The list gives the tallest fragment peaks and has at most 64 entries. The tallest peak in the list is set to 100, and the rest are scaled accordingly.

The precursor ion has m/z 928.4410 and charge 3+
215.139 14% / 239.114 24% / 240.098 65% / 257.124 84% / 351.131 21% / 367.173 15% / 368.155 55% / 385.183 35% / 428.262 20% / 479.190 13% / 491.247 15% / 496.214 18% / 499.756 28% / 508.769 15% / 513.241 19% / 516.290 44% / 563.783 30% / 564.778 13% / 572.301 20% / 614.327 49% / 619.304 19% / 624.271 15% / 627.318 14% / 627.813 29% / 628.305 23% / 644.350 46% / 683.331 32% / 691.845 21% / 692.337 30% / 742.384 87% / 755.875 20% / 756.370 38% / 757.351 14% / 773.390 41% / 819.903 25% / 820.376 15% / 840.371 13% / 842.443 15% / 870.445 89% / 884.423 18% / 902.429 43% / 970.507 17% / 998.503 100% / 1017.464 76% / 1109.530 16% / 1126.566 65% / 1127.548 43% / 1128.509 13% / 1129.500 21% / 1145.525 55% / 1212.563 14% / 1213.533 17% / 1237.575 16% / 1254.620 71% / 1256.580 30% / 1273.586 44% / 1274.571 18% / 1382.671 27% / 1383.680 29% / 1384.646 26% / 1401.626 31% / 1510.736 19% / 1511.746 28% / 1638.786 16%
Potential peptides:
* LTGRGEQQQQQQQQQDEEQRQAAA (prob. 0.99)
Modifications: none | Formula: C109H179N41O45 | Theoretical neutral mass: 2782.2979 Da | Error: +1.2 ppm | Explained intensity: 76% | Backbone bonds with an ion: 18 of 23 | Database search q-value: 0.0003 | Protein match: Large ribosomal subunit protein bL21m (CHLRE_09g388550v5, A0A2K3DDN8) | Position in protein: 347-370 | Organism: Chlamydomonas reinhardtii | Neutral mass: 2782.301 Da | Order not fixed by the main ion series: L1-T2, G5-E6, Q21-A24
Assignments:
215.139 14% <b2> / 239.114 24% <?> / 240.098 65% <?> / 257.124 84% <internal-QQ> / 351.131 21% <?> / 367.173 15% <?> / 368.155 55% <?> / 385.183 35% <internal-QQQ> / 428.262 20% <b4> / 479.190 13% <?> / 491.247 15% <b9-17^2+> / 496.214 18% <?> / 499.756 28% <b9^2+> / 508.769 15% <?> / 513.241 19% <internal-QQQQ> / 516.290 44% <y5> / 563.783 30% <b10^2+> / 564.778 13% <?> / 572.301 20% <?> / 614.327 49% <b6> / 619.304 19% <b11-17^2+> / 624.271 15% <?> / 627.318 14% <y6-17> / 627.813 29% <b11^2+> / 628.305 23% <?> / 644.350 46% <y6> / 683.331 32% <b12-17^2+> / 691.845 21% <b12^2+> / 692.337 30% <?> / 742.384 87% <b7> / 755.875 20% <b13^2+> / 756.370 38% <y7-17> / 757.351 14% <?> / 773.390 41% <y7> / 819.903 25% <b14^2+> / 820.376 15% <y14-18^2+> / 840.371 13% <?> / 842.443 15% <?> / 870.445 89% <b8> / 884.423 18% <y8-18> / 902.429 43% <y8> / 970.507 17% <a9> / 998.503 100% <b9> / 1017.464 76% <y9> / 1109.530 16% <b10-17> / 1126.566 65% <b10> / 1127.548 43% <?> / 1128.509 13% <y10-17> / 1129.500 21% <?> / 1145.525 55% <y10> / 1212.563 14% <b20^2+> / 1213.533 17% <?> / 1237.575 16% <b11-17> / 1254.620 71% <b11> / 1256.580 30% <y21^2+> / 1273.586 44% <y11> / 1274.571 18% <?> / 1382.671 27% <b12> / 1383.680 29% <b12 13C> / 1384.646 26% <?> / 1401.626 31% <y12> / 1510.736 19% <b13> / 1511.746 28% <b13 13C> / 1638.786 16% <b14>

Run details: The sample under study is from Chlamydomonas reinhardtii. The protease here was trypsin. Measurements were performed with Q Exactive as the instrument.